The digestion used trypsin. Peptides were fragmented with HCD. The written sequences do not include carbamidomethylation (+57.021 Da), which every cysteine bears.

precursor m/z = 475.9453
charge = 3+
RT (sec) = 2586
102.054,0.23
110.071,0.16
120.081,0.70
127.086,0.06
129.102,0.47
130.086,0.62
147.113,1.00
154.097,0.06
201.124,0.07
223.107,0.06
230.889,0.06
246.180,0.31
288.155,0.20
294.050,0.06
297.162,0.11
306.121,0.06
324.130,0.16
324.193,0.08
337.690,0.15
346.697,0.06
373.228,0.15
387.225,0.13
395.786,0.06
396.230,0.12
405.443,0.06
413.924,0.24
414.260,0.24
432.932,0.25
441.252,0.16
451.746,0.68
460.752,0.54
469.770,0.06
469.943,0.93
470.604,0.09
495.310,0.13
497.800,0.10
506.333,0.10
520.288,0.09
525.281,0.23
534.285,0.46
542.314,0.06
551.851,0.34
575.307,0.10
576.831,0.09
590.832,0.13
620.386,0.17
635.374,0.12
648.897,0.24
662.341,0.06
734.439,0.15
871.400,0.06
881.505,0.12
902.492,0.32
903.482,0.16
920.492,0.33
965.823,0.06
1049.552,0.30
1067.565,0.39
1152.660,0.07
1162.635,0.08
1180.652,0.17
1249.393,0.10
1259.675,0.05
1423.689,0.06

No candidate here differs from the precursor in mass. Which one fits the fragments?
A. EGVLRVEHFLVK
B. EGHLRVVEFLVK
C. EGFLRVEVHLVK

Option B. Matched b and y ions by option: 11 for A, 19 for B and 8 for C.

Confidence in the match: 99%
Peak annotations: a1 102.054, Imm-H 110.071, Imm-F 120.081, y1-H2O 129.102, y1-NH3 130.086, y1 147.113, y2 246.180, b5-H2O(2+) 288.155, b5(2+) 297.162, b3-H2O 306.121, b3 324.130, b6-H2O(2+) 337.690, b6(2+) 346.697, b7-H2O(2+) 387.225, b7(2+) 396.230, y10(3+) 413.924, y10(3+) M+1 414.260, y11(3+) 432.932, b8-H2O(2+) 451.746, b8(2+) 460.752, p-H2O(3+) 469.943, y8(2+) 495.310, y4 506.333, b9-H2O(2+) 525.281, b9(2+) 534.285, y9(2+) 551.851, b5-H2O 575.307, b10(2+) 590.832, y10(2+) 620.386, y5 635.374, y11(2+) 648.897, y6 734.439, b8-H2O 902.492, b8-NH3 903.482, b8 920.492, b9-H2O 1049.552, b9 1067.565, a10 1152.660, b10-H2O 1162.635, b10 1180.652